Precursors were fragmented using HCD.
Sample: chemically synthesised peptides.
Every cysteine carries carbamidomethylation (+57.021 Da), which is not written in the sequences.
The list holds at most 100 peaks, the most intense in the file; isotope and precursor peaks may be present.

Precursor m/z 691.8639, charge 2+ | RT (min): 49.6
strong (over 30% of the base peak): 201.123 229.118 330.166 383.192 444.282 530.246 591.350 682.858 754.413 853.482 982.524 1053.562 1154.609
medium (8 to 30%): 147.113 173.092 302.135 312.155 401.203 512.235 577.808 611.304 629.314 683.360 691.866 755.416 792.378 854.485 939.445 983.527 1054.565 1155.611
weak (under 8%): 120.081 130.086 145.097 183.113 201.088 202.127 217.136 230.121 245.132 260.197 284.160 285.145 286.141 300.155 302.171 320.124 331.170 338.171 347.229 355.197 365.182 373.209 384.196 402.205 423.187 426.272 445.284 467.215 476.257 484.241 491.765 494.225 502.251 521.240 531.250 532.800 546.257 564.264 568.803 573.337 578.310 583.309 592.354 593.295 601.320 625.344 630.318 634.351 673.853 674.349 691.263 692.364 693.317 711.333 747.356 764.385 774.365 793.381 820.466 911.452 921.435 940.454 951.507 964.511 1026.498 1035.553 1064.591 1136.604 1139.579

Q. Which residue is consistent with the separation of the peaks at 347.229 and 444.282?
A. Observed difference: 97.053. Matching residue: proline (P). Residue mass: 97.053.

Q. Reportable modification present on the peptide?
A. No modification to report.

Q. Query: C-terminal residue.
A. Lysine, symbol K.

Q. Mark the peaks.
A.
m/z 147.113: y1 +K
m/z 260.197: y2 +I
m/z 347.229: y3 +S
m/z 444.282: y4 +P
m/z 591.350: y5 +F
m/z 754.413: y6 +Y
m/z 853.482: y7 +V
m/z 982.524: y8 +E
m/z 491.765: y8++
m/z 1053.562: y9 +A
m/z 1154.609: y10 +T
m/z 577.808: y10++
m/z 634.351: y11++ +L
m/z 229.118: b2 +DL
m/z 330.166: b3 +T
m/z 401.203: b4 +A
m/z 530.246: b5 +E
m/z 629.314: b6 +V
m/z 792.378: b7 +Y
m/z 939.445: b8 +F
m/z 130.086: y1-NH3
m/z 426.272: y4-H2O
m/z 573.337: y5-H2O
m/z 964.511: y8-H2O
m/z 1035.553: y9-H2O
m/z 1136.604: y10-H2O
m/z 568.803: y10-H2O++
m/z 625.344: y11-H2O++
m/z 312.155: b3-H2O
m/z 383.192: b4-H2O
m/z 512.235: b5-H2O
m/z 611.304: b6-H2O
m/z 774.365: b7-H2O
m/z 921.435: b8-H2O
m/z 201.123: a2
m/z 302.171: a3
m/z 373.209: a4
m/z 502.251: a5
m/z 601.320: a6
m/z 764.385: a7
m/z 911.452: a8
m/z 682.858: precursor-H2O++
m/z 691.866: precursor++
m/z 145.097: int. TA-CO
m/z 173.092: int. TA
m/z 201.088: int. AE
m/z 300.155: int. AEV
m/z 302.135: int. TAE
m/z 120.081: imm. F
m/z 202.127: a2 isotope
m/z 230.121: b2 isotope
m/z 331.170: b3 isotope
m/z 384.196: b4-H2O isotope
m/z 402.205: b4 isotope
m/z 445.284: y4 isotope
m/z 531.250: b5 isotope
m/z 578.310: y10++ isotope
m/z 592.354: y5 isotope
m/z 630.318: b6 isotope
m/z 683.360: precursor-H2O++ isotope
m/z 692.364: precursor++ isotope
m/z 755.416: y6 isotope
m/z 793.381: b7 isotope
m/z 854.485: y7 isotope
m/z 940.454: b8 isotope
m/z 983.527: y8 isotope
m/z 1054.565: y9 isotope
m/z 1155.611: y10 isotope

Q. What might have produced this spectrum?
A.
1. DLTAEVYFPSIK, 0.99

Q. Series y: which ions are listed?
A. y1, y2, y3, y4, y5, y6, y7, y8, y9, y10 and y11.

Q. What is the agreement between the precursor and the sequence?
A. Calc. m/z 691.8637, error +0.2 ppm.

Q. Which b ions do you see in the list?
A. b2, b3, b4, b5, b6, b7 and b8.

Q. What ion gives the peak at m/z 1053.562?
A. Peak m/z 1053.562 -> y9: the last 9 residues (AEVYFPSIK), charge 1+.